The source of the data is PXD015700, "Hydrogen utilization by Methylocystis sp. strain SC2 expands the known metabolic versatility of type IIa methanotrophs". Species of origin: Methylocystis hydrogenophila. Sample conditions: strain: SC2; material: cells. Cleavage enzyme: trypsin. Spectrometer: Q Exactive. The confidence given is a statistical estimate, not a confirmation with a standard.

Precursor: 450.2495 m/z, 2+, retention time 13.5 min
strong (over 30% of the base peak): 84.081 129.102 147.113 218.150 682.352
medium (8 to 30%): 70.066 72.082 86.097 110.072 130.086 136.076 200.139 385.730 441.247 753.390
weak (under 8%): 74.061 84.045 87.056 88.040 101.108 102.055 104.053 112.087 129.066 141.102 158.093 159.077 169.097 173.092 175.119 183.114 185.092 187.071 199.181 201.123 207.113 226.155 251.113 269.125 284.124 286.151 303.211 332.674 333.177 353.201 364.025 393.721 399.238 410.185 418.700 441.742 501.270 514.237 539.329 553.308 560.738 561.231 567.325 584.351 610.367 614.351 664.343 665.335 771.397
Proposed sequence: ERLPADAK (99%)
Precursor error: -3.1 ppm
Explained intensity: 85%
Backbone bonds with an ion: 6 of 7
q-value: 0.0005
Annotated peaks:
mz,ion
70.066,immonium P
84.045,immonium E-H2O
84.081,immonium K-NH3
86.097,immonium L/I
88.040,immonium D
101.108,immonium K
102.055,a1
112.087,immonium R-NH3
129.102,y1-H2O
130.086,y1-NH3
141.102,PA-CO internal
147.113,y1
159.077,AD-CO internal
169.097,PA internal
187.071,AD internal
200.139,y2-H2O
201.123,y2-NH3
218.150,y2
269.125,b2-NH3
284.124,PAD internal
286.151,b2
332.674,b6-H2O^2+
333.177,y3
385.730,y7^2+
399.238,b3
441.247,precursor-H2O^2+
441.742,precursor-NH3^2+
501.270,y5
539.329,a5
567.325,b5
614.351,y6
664.343,b6-H2O
682.352,b6
753.390,b7